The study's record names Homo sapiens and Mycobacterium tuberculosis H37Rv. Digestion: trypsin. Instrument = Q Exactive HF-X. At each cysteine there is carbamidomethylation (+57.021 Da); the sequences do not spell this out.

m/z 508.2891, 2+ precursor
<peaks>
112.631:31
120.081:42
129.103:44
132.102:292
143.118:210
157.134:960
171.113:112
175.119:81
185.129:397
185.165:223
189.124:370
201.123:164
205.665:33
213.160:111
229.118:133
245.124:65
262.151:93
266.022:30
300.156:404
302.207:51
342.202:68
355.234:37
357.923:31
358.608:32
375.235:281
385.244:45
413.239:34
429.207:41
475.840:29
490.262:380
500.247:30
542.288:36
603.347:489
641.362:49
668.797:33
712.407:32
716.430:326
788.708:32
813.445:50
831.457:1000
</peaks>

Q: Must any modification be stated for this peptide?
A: The answer is no.

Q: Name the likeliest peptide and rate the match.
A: ALDLLDISR, 90%

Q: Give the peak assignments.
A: 157.134 (a(2)) | 175.119 (y(1)) | 185.129 (b(2)) | 201.123 (int IS) | 229.118 (int LD) | 245.124 (y(2)-NH3) | 262.151 (y(2)) | 300.156 (b(3)) | 342.202 (int LDL) | 375.235 (y(3)) | 385.244 (a(4)) | 413.239 (b(4)) | 490.262 (y(4)) | 603.347 (y(5)) | 716.430 (y(6)) | 813.445 (y(7)-H2O) | 831.457 (y(7))